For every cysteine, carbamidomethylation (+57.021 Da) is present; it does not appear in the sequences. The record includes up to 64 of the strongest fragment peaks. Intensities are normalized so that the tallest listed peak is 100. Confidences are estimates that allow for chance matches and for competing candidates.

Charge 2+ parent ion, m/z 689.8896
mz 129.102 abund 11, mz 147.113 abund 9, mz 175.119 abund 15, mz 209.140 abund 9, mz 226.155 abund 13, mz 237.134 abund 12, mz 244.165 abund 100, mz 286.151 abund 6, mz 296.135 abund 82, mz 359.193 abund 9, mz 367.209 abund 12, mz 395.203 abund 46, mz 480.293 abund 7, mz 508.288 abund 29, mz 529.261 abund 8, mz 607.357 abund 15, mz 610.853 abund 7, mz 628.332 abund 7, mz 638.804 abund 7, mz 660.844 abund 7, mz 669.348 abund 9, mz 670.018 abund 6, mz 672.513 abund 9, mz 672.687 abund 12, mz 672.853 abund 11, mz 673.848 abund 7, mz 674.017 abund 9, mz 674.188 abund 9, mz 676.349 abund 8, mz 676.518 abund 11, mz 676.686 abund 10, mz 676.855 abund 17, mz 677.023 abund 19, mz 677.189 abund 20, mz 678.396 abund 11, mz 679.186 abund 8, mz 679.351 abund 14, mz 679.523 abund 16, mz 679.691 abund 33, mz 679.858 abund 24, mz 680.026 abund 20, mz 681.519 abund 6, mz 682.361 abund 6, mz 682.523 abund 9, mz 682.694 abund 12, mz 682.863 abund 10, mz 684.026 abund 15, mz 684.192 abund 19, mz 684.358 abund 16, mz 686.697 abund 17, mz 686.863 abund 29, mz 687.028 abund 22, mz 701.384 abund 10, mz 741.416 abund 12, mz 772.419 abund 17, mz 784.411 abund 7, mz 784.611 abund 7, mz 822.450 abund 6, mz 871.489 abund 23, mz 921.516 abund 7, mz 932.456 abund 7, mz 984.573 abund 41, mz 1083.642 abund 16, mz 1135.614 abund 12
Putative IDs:
- TGHVIVASGVVDPK, confident, 99%
Elemental formula: C61H103N17O19
Monoisotopic mass: 1377.7616 Da
Backbone bonds with an ion: 11 of 13
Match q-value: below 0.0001
From protein: Protein 4.1 homolog isoform X1 (LOC113494423, A0A7E5VJS5)
Species: Trichoplusia ni
Order taken from the database: T1-G2, S8-G9
Annotation:
mz 129.102 abund 11 "y1-H2O", mz 147.113 abund 9 "y1", mz 175.119 abund 15 "none", mz 209.140 abund 9 "HV-CO internal", mz 226.155 abund 13 "y2-H2O", mz 237.134 abund 12 "HV internal", mz 244.165 abund 100 "y2", mz 286.151 abund 6 "none", mz 296.135 abund 82 "b3", mz 359.193 abund 9 "y3", mz 367.209 abund 12 "a4", mz 395.203 abund 46 "b4", mz 480.293 abund 7 "a5", mz 508.288 abund 29 "b5", mz 529.261 abund 8 "none", mz 607.357 abund 15 "b6", mz 610.853 abund 7 "y12 2+", mz 628.332 abund 7 "none", mz 638.804 abund 7 "none", mz 660.844 abund 7 "none", mz 669.348 abund 9 "none", mz 670.018 abund 6 "none", mz 672.513 abund 9 "none", mz 672.687 abund 12 "none", mz 672.853 abund 11 "none", mz 673.848 abund 7 "none", mz 674.017 abund 9 "none", mz 674.188 abund 9 "none", mz 676.349 abund 8 "none", mz 676.518 abund 11 "none", mz 676.686 abund 10 "none", mz 676.855 abund 17 "none", mz 677.023 abund 19 "none", mz 677.189 abund 20 "none", mz 678.396 abund 11 "b7", mz 679.186 abund 8 "none", mz 679.351 abund 14 "none", mz 679.523 abund 16 "none", mz 679.691 abund 33 "none", mz 679.858 abund 24 "none", mz 680.026 abund 20 "none", mz 681.519 abund 6 "none", mz 682.361 abund 6 "none", mz 682.523 abund 9 "none", mz 682.694 abund 12 "none", mz 682.863 abund 10 "none", mz 684.026 abund 15 "none", mz 684.192 abund 19 "none", mz 684.358 abund 16 "y7-NH3", mz 686.697 abund 17 "none", mz 686.863 abund 29 "none", mz 687.028 abund 22 "none", mz 701.384 abund 10 "y7", mz 741.416 abund 12 "none", mz 772.419 abund 17 "y8", mz 784.411 abund 7 "none", mz 784.611 abund 7 "none", mz 822.450 abund 6 "b9", mz 871.489 abund 23 "y9", mz 921.516 abund 7 "b10", mz 932.456 abund 7 "none", mz 984.573 abund 41 "y10", mz 1083.642 abund 16 "y11", mz 1135.614 abund 12 "b12"

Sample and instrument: Material from Trichoplusia ni was analysed. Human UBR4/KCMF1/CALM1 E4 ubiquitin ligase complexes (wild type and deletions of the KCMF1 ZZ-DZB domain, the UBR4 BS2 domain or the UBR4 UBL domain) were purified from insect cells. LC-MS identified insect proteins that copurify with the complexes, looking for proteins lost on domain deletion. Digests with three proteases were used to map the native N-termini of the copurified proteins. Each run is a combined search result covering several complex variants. Conditions of this sample: strain: High Five cells; material: purified recombinant human UBR4/KCMF1/CALM1 complex with copurified insect proteins; extract: HisTrap affinity and size-exclusion purification. Digested with trypsin. The fragmentation method was HCD, and the measurements were made on Orbitrap Exploris 480.